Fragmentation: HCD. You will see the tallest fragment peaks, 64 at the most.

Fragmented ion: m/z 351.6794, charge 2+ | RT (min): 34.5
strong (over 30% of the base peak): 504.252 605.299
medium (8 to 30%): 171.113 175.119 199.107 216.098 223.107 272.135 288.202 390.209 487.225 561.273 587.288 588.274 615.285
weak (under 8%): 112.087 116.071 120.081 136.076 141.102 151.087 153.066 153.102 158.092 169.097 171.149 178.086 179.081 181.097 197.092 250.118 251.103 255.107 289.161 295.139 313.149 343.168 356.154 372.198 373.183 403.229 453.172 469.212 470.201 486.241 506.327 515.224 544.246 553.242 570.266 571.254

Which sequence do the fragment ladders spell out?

Neutral mass 701.344 Da (precursor m/z 351.6794, 2+).

y-ion series, C-terminus onward, starting at 19.018 (water plus a proton):
y1 175.119: +156.101 = R
y2 289.161: +114.042 = N
y3 390.209: +101.048 = T
y4 504.252: +114.043 = N
y5 605.299: +101.047 = T
Remainder from the last y ion to MH+: 97.05 = P

b ladder, read from the N-terminal end, beginning with a proton (1.007):
b2 199.107: +198.100 = a gap consistent with P + T
b3 313.149: +114.042 = N
Between the last b ion and the whole peptide (MH+ - H2O): 371.19 = a gap that this step does not resolve

matched_peptide = PTNTNR; calculated_mass = 701.346 Da.

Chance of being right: 99%
Assignments: y1 = 175.119; y2 = 289.161; y3 = 390.209; y4 = 504.252; y5 = 605.299; b2 = 199.107; b3 = 313.149; y1-NH3 = 158.092; y2-NH3 = 272.135; y3-H2O = 372.198; y3-NH3 = 373.183; y4-H2O = 486.241; y4-NH3 = 487.225; y5-H2O = 587.288; y5-NH3 = 588.274; b2-H2O = 181.097; b3-H2O = 295.139; a2 = 171.113; precursor-NH3++ = 343.168; int(TN) = 216.098; imm R-NH3 = 112.087